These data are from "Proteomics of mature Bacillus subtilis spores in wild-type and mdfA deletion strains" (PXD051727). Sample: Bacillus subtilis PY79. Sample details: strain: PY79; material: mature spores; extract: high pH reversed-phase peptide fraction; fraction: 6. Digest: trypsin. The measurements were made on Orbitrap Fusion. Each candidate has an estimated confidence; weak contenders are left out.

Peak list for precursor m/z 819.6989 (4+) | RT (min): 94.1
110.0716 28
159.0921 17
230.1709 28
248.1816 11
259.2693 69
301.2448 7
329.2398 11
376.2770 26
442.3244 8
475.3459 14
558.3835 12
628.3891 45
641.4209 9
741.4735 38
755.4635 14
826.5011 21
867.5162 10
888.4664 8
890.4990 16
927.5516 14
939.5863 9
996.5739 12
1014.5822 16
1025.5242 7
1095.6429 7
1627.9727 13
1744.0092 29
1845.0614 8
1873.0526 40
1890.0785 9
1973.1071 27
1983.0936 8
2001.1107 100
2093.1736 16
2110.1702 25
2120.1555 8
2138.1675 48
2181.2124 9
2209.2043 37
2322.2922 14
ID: (tmt)-VLADLWSVASK(tmt)DEQHAIANM(ox)M(ox)VK(tmt)
Match probability: 99%
Not ruled out: none close
PTMs: a TMT 6/10/11-plex tag on the N-terminus, a TMT 6/10/11-plex tag on K11, oxidation on M20, oxidation on M21 and a TMT 6/10/11-plex tag on K23
Monoisotopic mass: 3274.7662 Da
Matched intensity: 77%
Bond coverage: 14 of 22
Protein match: Uncharacterized protein YmfJ (ymfJ, O31768)
Protein positions: 55-77
Precursor neutral mass: 3274.766 Da
Order taken from the database: A3-D4, V8-D12, A18-M21
Explained peaks: 110.0716 [Imm-H], 159.0921 [Imm-W], 230.1709 [whole tag], 301.2448 [a1], 329.2398 [b1], 376.2770 [y1], 442.3244 [b2], 475.3459 [y2], 558.3835 [y3-64], 628.3891 [b4], 741.4735 [b5], 890.4990 [y6-64], 927.5516 [b6], 996.5739 [b7-18], 1014.5822 [b7], 1095.6429 [b8-18], 1744.0092 [b12], 1845.0614 [a13], 1873.0526 [b13], 1973.1071 [a14], 1983.0936 [b14-18], 2001.1107 [b14], 2110.1702 [a15], 2120.1555 [b15-18], 2138.1675 [b15], 2181.2124 [a16], 2209.2043 [b16], 2322.2922 [b17]